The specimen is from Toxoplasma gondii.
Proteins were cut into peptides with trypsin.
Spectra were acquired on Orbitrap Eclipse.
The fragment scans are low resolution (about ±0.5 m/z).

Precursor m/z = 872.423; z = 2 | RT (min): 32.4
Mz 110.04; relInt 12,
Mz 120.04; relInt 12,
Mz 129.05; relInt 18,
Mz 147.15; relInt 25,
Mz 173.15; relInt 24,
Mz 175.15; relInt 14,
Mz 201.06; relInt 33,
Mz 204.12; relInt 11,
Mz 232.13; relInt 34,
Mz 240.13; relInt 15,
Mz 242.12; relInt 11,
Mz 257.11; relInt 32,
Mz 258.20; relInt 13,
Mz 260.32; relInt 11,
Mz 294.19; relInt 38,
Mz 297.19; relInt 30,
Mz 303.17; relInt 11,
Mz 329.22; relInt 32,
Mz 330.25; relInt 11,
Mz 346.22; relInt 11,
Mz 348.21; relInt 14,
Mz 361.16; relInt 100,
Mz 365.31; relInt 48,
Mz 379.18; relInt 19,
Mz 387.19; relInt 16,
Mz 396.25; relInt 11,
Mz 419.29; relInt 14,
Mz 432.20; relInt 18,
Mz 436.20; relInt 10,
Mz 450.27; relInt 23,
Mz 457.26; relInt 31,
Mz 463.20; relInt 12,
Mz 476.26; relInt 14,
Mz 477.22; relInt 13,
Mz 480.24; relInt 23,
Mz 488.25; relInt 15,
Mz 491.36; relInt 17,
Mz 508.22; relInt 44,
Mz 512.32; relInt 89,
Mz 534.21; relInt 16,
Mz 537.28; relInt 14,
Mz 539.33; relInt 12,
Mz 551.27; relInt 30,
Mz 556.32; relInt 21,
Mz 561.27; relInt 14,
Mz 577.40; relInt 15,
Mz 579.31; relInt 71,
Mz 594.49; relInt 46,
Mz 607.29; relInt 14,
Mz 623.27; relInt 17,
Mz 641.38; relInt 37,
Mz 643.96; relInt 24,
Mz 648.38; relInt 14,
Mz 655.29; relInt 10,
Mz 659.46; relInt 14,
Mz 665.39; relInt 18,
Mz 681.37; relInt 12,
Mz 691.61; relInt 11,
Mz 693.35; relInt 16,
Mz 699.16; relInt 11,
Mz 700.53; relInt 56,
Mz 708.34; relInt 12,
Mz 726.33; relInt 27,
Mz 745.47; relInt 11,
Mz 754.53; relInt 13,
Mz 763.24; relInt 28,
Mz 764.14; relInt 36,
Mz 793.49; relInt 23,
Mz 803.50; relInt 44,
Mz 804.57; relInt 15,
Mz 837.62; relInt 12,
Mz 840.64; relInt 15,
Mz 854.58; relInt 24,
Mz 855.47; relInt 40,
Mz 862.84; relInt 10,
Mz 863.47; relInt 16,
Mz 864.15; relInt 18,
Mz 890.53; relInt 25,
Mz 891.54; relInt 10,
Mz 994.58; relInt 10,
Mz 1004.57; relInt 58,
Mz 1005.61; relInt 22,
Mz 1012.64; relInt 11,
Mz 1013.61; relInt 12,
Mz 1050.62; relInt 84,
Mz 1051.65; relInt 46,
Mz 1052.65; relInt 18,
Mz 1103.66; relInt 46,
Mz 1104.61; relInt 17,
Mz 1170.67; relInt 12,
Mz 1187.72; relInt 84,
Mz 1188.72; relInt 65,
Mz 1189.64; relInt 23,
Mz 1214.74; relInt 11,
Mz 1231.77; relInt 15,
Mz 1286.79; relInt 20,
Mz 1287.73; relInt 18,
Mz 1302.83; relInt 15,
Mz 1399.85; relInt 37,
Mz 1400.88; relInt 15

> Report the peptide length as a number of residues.
It has 17 residues.

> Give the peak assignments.
- 147.15: y1
- 260.32: y2
- 476.26: y4
- 577.40: y5
- 803.50: y7
- 890.53: y8
- 1004.57: y9
- 1103.66: y10
- 1231.77: y11
- 1302.83: y12
- 1399.85: y13
- 700.53: y13^2+
- 201.06: b2
- 258.20: b3
- 641.38: b7
- 854.58: b9
- 240.13: b3-H2O
- 623.27: b7-H2O
- 173.15: a2
- 863.47: parent-H2O^2+
- 804.57: y7 iso1
- 891.54: y8 iso1
- 1005.61: y9 iso1
- 1104.61: y10 iso1
- 1400.88: y13 iso1

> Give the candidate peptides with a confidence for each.
AEGSPAQVNSPETSELK, very strong

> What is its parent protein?
Uncharacterized protein (TGME49_297160, S8F8A4), residues 149 to 165.

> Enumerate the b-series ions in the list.
b2, b3, b7 and b9.